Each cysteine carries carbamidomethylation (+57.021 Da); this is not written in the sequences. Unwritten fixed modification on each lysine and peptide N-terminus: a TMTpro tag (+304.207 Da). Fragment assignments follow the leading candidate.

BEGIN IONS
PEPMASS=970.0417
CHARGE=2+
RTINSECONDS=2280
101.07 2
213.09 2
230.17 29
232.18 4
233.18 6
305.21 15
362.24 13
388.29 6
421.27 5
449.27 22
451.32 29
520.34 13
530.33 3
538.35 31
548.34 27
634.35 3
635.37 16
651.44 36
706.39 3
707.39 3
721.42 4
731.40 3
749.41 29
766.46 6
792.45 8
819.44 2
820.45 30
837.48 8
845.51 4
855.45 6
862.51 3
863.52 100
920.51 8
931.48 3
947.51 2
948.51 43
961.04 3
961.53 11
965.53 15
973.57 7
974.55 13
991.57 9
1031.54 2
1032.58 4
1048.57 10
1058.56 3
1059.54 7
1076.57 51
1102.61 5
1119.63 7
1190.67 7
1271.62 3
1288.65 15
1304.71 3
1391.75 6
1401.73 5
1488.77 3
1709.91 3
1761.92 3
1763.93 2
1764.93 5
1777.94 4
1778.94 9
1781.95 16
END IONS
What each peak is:
y1 451.32
y2 538.35
y3 651.44
y4 766.46
y5 863.52
y6 991.57
y7 1119.63
y8 1190.67
y9 1304.71
y10 1391.75
b1 362.24
b2 449.27
b3 548.34
b4 635.37
b5 749.41
b6 820.45
b7 948.51
b8 1076.57
b10 1288.65
b11 1401.73
b12 1488.77
y5-H2O 845.51
y6-H2O 973.57
y6-NH3 974.55
y7-NH3 1102.61
b3-H2O 530.33
b5-H2O 731.40
b7-NH3 931.48
b8-H2O 1058.56
b8-NH3 1059.54
b10-NH3 1271.62
a2 421.27
a3 520.34
a5 721.42
a6 792.45
a7 920.51
a8 1048.57
parent-H2O++ 961.04
parent-NH3++ 961.53
internal PD 213.09
immonium Q 101.07
whole tag 305.21
Sequence: GSVSNAQQPDLSK (prob. 0.99)
PTMs: only the fixed ones | Chemical formula: C70[13C]14H141N19[15N]4O28 | Precursor error: +1.1 ppm | Share of listed intensity explained: 82% | Bonds covered: 12 of 12 | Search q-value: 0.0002 | Species: Homo sapiens

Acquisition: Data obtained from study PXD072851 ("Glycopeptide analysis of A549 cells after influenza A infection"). Experimental condition: organism: Homo sapiens; influenza A virus; strain: A549; material: cells; fraction: F13. Protein digestion was performed with trypsin. Peptides were fragmented with HCD.